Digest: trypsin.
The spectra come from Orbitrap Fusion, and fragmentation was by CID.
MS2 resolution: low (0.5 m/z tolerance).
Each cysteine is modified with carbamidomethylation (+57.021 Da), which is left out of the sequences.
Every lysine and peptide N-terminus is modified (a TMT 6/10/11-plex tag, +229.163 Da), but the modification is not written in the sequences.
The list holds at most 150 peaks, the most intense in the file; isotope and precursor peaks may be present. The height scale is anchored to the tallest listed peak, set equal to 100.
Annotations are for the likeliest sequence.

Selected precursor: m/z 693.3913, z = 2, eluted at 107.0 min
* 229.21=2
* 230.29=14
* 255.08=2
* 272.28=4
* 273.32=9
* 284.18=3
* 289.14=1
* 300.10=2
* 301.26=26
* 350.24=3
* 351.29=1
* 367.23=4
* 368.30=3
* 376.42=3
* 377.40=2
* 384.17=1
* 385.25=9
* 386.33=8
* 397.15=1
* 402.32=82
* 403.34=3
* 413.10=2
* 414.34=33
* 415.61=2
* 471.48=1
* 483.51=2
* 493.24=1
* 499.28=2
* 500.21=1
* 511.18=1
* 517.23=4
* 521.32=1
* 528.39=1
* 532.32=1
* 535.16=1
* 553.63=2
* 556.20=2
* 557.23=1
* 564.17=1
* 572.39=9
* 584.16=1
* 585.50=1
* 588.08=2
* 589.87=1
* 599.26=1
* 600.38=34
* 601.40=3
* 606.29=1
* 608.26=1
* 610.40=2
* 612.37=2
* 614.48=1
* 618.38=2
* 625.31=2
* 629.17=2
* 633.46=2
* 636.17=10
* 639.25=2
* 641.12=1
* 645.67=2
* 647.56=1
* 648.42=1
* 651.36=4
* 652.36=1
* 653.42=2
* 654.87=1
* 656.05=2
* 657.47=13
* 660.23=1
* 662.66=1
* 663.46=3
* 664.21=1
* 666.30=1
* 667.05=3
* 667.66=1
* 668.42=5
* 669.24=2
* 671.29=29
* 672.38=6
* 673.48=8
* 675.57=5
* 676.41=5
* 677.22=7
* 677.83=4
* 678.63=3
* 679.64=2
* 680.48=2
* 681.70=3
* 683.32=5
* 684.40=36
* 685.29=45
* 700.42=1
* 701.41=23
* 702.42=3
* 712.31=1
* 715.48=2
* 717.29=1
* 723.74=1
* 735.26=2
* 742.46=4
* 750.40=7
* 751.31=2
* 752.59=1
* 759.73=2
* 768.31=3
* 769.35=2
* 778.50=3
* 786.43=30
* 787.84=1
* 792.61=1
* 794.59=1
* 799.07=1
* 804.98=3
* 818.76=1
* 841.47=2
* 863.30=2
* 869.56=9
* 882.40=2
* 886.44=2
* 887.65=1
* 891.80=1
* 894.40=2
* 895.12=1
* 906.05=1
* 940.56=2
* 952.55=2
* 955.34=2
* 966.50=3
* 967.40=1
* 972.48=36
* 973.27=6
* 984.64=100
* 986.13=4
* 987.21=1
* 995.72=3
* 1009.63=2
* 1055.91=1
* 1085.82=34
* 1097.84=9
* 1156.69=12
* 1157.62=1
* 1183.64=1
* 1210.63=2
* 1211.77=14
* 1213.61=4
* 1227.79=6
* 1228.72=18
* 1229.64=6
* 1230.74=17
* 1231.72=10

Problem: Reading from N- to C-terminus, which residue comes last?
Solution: R, that is, arginine.

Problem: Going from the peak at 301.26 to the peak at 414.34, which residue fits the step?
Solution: Difference 113.08, in line with leucine or isoleucine (L/I) (residue mass 113.08).

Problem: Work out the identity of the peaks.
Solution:
mz,ion
402.32,y3 +LNR
517.23,y4 +D
685.29,y6 +PA
786.43,y7 +T
972.48,y8 +W
1085.82,y9 +L
301.26,b1 +A
414.34,b2 +L
600.38,b3 +W
701.41,b4 +T
869.56,b6 +PA
984.64,b7 +D
1097.84,b8 +L
1211.77,b9 +N
272.28,y2-NH3
668.42,y6-NH3
683.32,b4-H2O
966.50,b7-H2O
273.32,a1
572.39,a3
673.48,a4
684.40,precursor-H2O(2+)
403.34,y3 13C
601.40,b3 13C
669.24,y6-NH3 13C
702.42,b4 13C
967.40,b7-H2O 13C

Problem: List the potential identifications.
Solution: {"ALWTPADLNR": 0.99}

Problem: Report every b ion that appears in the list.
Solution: b1, b2, b3, b4, b6, b7, b8 and b9.

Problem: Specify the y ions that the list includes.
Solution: y3, y4, y6, y7, y8 and y9.

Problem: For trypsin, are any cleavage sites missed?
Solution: None present.